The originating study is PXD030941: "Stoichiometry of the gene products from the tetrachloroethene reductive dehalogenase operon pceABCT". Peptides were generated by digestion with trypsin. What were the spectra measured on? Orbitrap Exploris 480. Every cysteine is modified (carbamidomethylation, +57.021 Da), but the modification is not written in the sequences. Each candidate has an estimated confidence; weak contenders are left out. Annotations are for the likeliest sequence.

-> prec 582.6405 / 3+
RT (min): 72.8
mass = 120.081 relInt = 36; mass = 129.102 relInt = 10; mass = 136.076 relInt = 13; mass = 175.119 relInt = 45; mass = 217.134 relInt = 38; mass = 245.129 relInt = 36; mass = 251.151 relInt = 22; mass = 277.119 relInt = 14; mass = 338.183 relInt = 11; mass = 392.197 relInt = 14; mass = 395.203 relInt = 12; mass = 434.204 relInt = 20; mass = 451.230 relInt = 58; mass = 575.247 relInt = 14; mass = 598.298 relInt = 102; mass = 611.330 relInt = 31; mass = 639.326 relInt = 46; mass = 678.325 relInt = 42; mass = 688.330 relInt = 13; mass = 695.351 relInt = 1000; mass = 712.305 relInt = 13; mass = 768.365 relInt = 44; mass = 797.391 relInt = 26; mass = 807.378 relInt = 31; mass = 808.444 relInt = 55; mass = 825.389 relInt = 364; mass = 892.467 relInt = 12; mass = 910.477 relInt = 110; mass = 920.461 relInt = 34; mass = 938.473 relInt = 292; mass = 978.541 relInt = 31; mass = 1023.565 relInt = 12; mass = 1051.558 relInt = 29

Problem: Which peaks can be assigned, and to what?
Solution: 175.119 y1 +R; 451.230 y3 +FE; 598.298 y4 +F; 695.351 y5 +P; 978.541 y8 +GLI; 251.151 b2 +IH; 338.183 b3 +S; 395.203 b4 +G; 639.326 b6 +PF; 768.365 b7 +E; 825.389 b8 +G; 938.473 b9 +L; 1051.558 b10 +I; 434.204 y3-NH3; 678.325 y5-NH3; 807.378 b8-H2O; 920.461 b9-H2O; 611.330 a6; 797.391 a8; 910.477 a9; 1023.565 a10; 217.134 int. PF-CO; 245.129 int. PF; 277.119 int. FE; 392.197 int. PFF; 120.081 F immonium

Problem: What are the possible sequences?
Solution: IHSGPFEGLIPFFER
Conf.: 0.99

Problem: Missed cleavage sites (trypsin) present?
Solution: There are none.

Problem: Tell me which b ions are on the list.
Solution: b2, b3, b4, b6, b7, b8, b9 and b10.